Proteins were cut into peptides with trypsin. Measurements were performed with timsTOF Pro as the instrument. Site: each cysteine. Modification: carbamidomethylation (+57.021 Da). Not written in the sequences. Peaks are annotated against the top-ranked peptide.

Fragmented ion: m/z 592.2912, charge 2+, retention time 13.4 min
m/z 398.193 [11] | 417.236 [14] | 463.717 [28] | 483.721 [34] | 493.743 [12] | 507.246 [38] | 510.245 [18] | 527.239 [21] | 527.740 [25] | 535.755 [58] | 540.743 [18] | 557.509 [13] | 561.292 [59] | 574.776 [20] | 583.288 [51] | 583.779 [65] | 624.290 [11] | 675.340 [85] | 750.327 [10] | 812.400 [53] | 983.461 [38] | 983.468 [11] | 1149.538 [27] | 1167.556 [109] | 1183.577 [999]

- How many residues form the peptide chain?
  The peptide has 11 residues.

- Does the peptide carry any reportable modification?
  No, there is none to report.

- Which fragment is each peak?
  561.292 [y(5)]; 675.340 [y(6) +N]; 812.400 [y(7) +H]; 463.717 [y(8)(2+) +N]; 983.468 [y(9) +G]; 535.755 [y(10)(2+) +S]; 398.193 [y(7)-NH3(2+)]; 483.721 [y(9)-NH3(2+)]; 527.239 [y(10)-NH3(2+)]; 750.327 [b(8)-NH3]; 583.288 [precursor-H2O(2+)]; 583.779 [precursor-NH3(2+)]; 1183.577 [precursor]; 527.740 [y(10)-NH3(2+) isotope]

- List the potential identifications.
  LSGNHNGSLER, 99%